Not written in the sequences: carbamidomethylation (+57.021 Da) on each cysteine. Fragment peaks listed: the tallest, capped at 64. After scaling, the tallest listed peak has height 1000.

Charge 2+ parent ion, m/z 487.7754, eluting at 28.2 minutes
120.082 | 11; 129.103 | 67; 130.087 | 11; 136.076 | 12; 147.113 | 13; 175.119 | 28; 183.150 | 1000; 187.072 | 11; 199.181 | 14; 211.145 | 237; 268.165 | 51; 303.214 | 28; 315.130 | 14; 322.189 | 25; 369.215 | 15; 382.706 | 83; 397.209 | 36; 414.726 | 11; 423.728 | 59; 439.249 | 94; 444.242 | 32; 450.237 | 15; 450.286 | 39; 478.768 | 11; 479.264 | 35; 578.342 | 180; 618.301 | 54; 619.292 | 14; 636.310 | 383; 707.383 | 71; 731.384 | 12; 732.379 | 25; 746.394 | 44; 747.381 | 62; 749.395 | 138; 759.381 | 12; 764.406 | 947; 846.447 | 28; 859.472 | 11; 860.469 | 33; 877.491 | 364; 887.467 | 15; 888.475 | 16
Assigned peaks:
- 120.082: Imm-F
- 129.103: y1-H2O
- 130.087: y1-NH3
- 147.113: y1
- 183.150: a2
- 187.072: GE internal
- 211.145: b2
- 268.165: b3
- 303.214: y2
- 315.130: GEQ internal
- 369.215: a4
- 382.706: y6++
- 397.209: b4
- 414.726: b7++
- 439.249: y7++
- 450.286: y3
- 478.768: precursor-H2O++
- 479.264: precursor-NH3++
- 578.342: y4
- 707.383: y5
- 746.394: y6-H2O
- 747.381: y6-NH3
- 764.406: y6
- 859.472: y7-H2O
- 860.469: y7-NH3
- 877.491: y7
First choice: PLGEQFRK (almost certain, 99%)
Mods: none | Elemental formula: C44H71N13O12 | Cleavages seen: 7 of 7 | Protein's organism: Homo sapiens | Observed mass: 973.536 Da | Residues the ladder does not order: none

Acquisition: organism=Homo sapiens. Peptides were generated by digestion with trypsin. Frag. method: HCD.